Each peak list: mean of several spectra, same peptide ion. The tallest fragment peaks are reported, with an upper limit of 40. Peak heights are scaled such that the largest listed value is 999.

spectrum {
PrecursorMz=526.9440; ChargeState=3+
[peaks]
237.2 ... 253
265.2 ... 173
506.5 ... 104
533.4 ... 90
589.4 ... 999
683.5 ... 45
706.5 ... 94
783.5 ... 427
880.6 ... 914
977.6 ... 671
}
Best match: HTYVTPPGHGFLPR [0.90]
Theoretical neutral mass: 1577.8103 Da
Matched intensity: 80%
Backbone bonds with an ion: 4 of 13
Fragment ions: 589.4 [y5] | 880.6 [y8] | 977.6 [y9] | 783.5 [y7]

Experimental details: Material from Zea mays was analysed. MS/MS fragmentation: HCD. MS2 resolution: low (0.5 m/z tolerance).